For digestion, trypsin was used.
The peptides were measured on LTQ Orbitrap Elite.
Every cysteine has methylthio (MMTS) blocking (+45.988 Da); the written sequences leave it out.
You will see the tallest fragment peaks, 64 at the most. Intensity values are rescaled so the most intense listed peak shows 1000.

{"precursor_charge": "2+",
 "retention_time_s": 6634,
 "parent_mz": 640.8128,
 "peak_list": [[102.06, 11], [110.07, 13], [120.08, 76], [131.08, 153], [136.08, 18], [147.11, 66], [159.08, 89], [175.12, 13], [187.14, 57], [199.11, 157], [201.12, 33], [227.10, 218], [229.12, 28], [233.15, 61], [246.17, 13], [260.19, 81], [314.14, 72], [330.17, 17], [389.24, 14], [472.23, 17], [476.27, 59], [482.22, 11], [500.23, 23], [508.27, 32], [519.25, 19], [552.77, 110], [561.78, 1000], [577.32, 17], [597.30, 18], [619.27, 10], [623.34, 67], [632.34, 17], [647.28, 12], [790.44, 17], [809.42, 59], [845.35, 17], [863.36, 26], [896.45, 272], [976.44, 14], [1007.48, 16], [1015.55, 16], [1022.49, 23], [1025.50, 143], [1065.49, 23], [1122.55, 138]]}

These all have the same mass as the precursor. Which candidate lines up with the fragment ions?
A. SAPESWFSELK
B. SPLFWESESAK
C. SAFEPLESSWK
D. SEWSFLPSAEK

Chosen: A (SAPESWFSELK).

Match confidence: confident, 99%
Fragment annotation: 147.11 y1 | 260.19 y2 | 389.24 y3 | 476.27 y4 | 623.34 y5 | 809.42 y6 | 896.45 y7 | 1025.50 y8 | 1122.55 y9 | 561.78 y9^2 | 597.30 y10^2 | 159.08 b2 | 1007.48 y8-H2O | 552.77 y9-H2O^2 | 131.08 a2 | 199.11 internal PE-CO | 227.10 internal PE | 314.14 internal PES | 330.17 internal SEL | 647.28 internal PESWF | 120.08 immonium F